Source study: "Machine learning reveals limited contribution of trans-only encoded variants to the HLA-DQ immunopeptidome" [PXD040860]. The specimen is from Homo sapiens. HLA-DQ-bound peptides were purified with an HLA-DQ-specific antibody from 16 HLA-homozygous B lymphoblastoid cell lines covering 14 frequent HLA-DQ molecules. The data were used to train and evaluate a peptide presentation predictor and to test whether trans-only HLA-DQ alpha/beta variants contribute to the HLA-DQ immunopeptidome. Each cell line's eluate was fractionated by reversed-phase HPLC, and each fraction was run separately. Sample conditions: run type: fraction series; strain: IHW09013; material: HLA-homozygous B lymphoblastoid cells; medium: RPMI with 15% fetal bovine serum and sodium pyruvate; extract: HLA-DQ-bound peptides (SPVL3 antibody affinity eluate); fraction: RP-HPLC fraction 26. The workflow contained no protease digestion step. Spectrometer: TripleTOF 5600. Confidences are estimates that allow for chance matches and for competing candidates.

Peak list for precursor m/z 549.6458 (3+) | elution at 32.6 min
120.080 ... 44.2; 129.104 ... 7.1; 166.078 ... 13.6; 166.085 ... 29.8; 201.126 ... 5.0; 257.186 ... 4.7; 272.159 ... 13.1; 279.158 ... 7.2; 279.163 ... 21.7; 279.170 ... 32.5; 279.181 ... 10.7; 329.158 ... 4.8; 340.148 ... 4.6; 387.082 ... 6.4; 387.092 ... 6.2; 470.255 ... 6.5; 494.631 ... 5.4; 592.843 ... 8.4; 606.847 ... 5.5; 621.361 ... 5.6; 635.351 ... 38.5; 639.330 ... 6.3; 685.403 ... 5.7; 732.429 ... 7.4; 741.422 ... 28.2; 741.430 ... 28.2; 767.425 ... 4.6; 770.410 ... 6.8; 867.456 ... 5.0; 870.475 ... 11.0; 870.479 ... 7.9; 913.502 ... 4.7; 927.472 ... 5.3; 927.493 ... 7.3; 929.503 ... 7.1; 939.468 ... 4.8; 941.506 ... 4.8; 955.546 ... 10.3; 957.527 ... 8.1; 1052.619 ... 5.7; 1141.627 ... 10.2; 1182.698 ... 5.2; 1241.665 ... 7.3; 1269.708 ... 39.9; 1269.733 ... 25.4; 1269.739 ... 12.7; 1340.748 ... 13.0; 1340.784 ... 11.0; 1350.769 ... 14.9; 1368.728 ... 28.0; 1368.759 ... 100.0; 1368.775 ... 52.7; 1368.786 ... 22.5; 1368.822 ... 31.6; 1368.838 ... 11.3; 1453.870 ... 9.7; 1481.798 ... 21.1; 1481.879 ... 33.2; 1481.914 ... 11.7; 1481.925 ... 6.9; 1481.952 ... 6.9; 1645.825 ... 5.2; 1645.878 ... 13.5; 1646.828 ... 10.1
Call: GEKRNTIASIAAGVLF [strong]
Chemical formula: C73H123N21O22 | Monoisotopic mass: 1645.9152 Da | Mass error: +0.3 ppm | Bonds covered: 7 of 15 | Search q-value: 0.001 | Protein: Transmembrane protein 50A (TMEM50A, O95807) | Protein positions: 17-32 | Precursor neutral mass: 1645.916 Da | Order not shown by the fragments: G1-A8, I10-A11
Peak annotations:
- immonium F, 120.080
- y1, 166.085
- internal SI, 201.126
- internal IAS, 272.159
- y2, 279.170
- b9-H2O^2, 470.255
- b12^2, 606.847
- b13^2, 635.351
- b15-H2O^2, 732.429
- b15^2, 741.422
- b8, 870.479
- a9, 929.503
- b9, 957.527
- b11, 1141.627
- b13, 1269.708
- a14, 1340.748
- b14-H2O, 1350.769
- b14, 1368.759
- b15, 1481.879